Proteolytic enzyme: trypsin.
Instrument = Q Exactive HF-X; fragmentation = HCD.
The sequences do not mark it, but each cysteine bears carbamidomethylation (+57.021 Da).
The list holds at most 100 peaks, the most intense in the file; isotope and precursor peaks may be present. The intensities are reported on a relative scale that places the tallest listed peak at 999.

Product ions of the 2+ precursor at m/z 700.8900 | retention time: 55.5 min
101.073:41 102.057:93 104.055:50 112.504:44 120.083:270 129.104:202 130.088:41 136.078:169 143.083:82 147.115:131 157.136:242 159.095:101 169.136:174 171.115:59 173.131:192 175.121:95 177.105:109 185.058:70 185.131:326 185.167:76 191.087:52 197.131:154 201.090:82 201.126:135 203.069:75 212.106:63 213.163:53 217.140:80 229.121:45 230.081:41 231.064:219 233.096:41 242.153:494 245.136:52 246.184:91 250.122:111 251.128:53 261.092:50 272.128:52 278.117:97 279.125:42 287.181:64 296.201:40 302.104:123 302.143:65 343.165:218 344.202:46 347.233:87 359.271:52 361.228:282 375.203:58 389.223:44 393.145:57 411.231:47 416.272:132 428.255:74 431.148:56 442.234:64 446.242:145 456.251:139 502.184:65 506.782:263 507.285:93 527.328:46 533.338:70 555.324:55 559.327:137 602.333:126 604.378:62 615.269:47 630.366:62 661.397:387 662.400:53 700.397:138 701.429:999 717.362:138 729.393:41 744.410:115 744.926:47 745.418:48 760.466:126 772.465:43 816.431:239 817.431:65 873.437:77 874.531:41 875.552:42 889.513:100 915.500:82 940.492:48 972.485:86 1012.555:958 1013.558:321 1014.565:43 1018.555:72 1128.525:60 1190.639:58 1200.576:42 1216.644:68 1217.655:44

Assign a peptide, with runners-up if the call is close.
ALGFPVVDADIGAR (almost certain, 99%)

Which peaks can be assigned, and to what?
m/z 175.121: y1
m/z 416.272: y4
m/z 602.333: y6
m/z 717.362: y7
m/z 816.431: y8
m/z 915.500: y9
m/z 1012.555: y10
m/z 506.782: y10++
m/z 1216.644: y12
m/z 185.131: b2
m/z 242.153: b3
m/z 389.223: b4
m/z 157.136: a2
m/z 361.228: a4
m/z 296.201: internal PVV
m/z 302.104: internal DAD
m/z 344.202: internal FPV
m/z 411.231: internal PVVD
m/z 120.083: immonium F
m/z 507.285: y10++ iso1
m/z 817.431: y8 iso1
m/z 1013.558: y10 iso1
m/z 1014.565: y10 iso2
m/z 1217.655: y12 iso1

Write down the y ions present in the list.
y1, y4, y6, y7, y8, y9, y10 and y12.

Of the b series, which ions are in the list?
b2, b3 and b4.

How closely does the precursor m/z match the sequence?
The calculated m/z is 700.8803, so the error is +13.9 ppm.